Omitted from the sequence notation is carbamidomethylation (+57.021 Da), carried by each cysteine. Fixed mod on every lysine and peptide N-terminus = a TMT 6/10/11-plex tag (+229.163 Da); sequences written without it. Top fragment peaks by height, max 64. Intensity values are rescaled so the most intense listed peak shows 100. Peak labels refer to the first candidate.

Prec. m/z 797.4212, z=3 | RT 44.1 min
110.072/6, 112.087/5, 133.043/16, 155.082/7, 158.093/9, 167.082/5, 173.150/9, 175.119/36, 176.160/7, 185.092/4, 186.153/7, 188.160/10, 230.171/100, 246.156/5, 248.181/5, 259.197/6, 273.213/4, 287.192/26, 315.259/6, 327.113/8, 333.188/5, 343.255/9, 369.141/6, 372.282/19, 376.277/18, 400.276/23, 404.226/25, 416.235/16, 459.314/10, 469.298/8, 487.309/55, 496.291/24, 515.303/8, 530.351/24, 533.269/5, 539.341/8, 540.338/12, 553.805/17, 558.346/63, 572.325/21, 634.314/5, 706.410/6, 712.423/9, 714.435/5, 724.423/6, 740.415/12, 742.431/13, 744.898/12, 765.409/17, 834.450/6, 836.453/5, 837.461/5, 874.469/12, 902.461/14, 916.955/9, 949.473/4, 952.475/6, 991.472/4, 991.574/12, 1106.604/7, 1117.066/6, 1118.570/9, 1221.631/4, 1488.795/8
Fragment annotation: y1 +R (175.119); y2 +A (246.156); y3 +S (333.188); y4 +A (404.226); y5 +E (533.269); y6 +T (634.314); y7 +K (991.574); y7^2 (496.291); y8 +D (1106.604); y8^2 (553.805); y9 +D (1221.631); y12 +PGL (1488.795); y12^2 (744.898); y15^2 +PSC (916.955); y16^2 +A (952.475); b1 +G (287.192); b2 +L (400.276); b3 +S (487.309); b4 +A (558.346); b6 +PS (742.431); b7 +C (902.461); y1-NH3 (158.093); b3-H2O (469.298); b4-H2O (540.338); b6-H2O (724.423); a1 (259.197); a2 (372.282); a3 (459.314); a4 (530.351); a6 (714.435); a7 (874.469); int PG (155.082); int PS-H2O (167.082); int PS (185.092); imm(R-NH3) (112.087); imm(C(cam)) (133.043); intact tag (230.171)
Best match: GLSAPSCPGLDDKTEASAR (0.99)
Modified residues: only the fixed ones; Elemental formula: C94[13C]8H170N26[15N]2O35S; Monoisotopic mass: 2389.2313 Da; Mass error: +4.4 ppm; Matched intensity: 73%; Backbone bonds with an ion: 15 of 18; From protein: Perilipin-1 (Plin1, Q8CGN5); Stretches of unproven order: P5-S6, P8-L10

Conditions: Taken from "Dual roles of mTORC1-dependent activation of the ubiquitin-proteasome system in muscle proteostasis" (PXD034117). Species of origin: Mus musculus. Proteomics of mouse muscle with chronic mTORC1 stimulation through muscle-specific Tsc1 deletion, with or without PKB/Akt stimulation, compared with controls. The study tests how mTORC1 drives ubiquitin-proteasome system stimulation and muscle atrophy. Recorded for this sample: material: skeletal muscle. Proteolysis: trypsin. Spectra from Q Exactive HF.